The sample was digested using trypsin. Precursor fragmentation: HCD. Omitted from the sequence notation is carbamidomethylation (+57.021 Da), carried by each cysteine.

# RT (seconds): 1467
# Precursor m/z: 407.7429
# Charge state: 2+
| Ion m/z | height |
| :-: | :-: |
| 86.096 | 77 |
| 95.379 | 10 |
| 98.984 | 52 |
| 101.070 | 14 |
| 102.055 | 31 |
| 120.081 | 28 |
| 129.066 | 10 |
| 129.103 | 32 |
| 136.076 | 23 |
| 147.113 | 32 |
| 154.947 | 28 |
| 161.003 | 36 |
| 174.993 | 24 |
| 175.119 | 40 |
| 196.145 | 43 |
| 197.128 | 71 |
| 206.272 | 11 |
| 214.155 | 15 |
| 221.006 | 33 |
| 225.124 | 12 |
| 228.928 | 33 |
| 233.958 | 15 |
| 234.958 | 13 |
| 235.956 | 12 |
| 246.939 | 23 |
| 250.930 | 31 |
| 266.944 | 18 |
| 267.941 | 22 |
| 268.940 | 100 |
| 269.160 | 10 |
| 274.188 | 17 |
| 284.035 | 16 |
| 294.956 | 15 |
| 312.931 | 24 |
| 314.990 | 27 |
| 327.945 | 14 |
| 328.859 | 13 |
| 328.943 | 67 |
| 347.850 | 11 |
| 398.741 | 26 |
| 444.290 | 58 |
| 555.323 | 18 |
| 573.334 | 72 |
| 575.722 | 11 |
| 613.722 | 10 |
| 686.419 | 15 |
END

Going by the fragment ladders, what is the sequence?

Precursor: m/z 407.7429; charge: 2+; neutral mass: 813.471 Da.

The y ions, taken from the C-terminus, build up from water plus a proton (19.018):
y1 175.119: +156.101 = R
y2 274.188: +99.069 = V
y4 444.290: +170.102 = tentatively A + V, or G + L/I, order unknown
y5 573.334: +129.044 = E
y6 686.419: +113.085 = L/I
Delta (MH+ - last y): 128.06 = Q

Partial sequence: QLE[170.102 Da]VR. Read L as L or I.

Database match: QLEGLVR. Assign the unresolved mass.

170.102 = GL (calculated 170.106)
The whole peptide comes to 813.471 Da, against 813.471 measured.

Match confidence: 98%
Labelled peaks:
  86.096 imm L/I
  101.070 a1+
  102.055 imm E
  175.119 y1+
  214.155 a2+
  225.124 b2-NH3+
  274.188 y2+
  398.741 parent-H2O++
  444.290 y4+
  555.323 y5-H2O+
  573.334 y5+
  686.419 y6+